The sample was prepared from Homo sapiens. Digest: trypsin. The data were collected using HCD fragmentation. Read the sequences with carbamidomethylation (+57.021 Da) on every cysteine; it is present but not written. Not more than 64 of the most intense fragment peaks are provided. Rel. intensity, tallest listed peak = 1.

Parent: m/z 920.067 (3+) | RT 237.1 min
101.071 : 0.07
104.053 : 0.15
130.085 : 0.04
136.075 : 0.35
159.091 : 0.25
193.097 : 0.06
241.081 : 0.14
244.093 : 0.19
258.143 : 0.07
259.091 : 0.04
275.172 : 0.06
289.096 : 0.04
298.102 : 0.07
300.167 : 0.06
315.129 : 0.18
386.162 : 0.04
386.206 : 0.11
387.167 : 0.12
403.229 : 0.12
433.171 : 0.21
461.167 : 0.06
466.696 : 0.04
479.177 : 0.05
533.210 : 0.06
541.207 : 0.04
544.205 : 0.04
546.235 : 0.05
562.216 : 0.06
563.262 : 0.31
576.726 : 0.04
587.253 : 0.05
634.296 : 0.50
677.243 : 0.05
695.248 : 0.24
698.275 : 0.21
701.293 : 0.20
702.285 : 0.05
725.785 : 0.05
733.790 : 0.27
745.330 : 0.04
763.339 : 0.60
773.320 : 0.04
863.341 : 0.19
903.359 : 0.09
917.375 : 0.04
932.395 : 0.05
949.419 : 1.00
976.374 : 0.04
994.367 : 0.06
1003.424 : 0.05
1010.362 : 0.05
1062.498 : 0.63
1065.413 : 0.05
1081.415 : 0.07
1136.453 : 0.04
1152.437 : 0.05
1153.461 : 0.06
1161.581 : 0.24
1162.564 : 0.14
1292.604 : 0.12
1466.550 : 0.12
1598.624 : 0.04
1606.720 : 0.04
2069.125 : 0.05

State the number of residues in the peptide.
Number of residues: 24.

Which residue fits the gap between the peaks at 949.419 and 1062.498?
The gap equals 113.079 and corresponds to leucine or isoleucine (L/I), which has a residue mass of 113.084.

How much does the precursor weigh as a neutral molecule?
2757.179 Da, the result of (m/z minus 1.00728) times 3.

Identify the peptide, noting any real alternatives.
#1 EEGYTDPAM(+15.99)AAQDAMVLWEACQQK (confidence 98%)

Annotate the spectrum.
[(275.172, "y2"), (403.229, "y3"), (563.262, "y4"), (634.296, "y5"), (763.339, "y6"), (949.419, "y7"), (1062.498, "y8"), (1161.581, "y9"), (1292.604, "y10"), (1606.720, "y13"), (259.091, "b2"), (479.177, "b4"), (695.248, "b6"), (863.341, "b8"), (1010.362, "b9"), (1081.415, "b10"), (1152.437, "b11"), (1466.550, "b14"), (130.085, "y1-NH3"), (258.143, "y2-NH3"), (386.206, "y3-NH3"), (546.235, "y4-NH3"), (745.330, "y6-H2O"), (932.395, "y7-NH3"), (466.696, "y7-NH3++"), (241.081, "b2-H2O"), (298.102, "b3-H2O"), (461.167, "b4-H2O"), (562.216, "b5-H2O"), (677.243, "b6-H2O"), (244.093, "QD internal"), (289.096, "CQ internal"), (300.167, "LW internal"), (315.129, "AQD internal"), (387.167, "WEA internal"), (101.071, "Q immonium"), (104.053, "M immonium"), (136.075, "Y immonium"), (159.091, "W immonium")]

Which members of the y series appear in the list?
y2, y3, y4, y5, y6, y7, y8, y9, y10 and y13.

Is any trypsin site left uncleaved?
There are none.

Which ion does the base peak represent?
mz=949.419; ion=y7; description=the last 7 residues (WEACQQK), charge 1+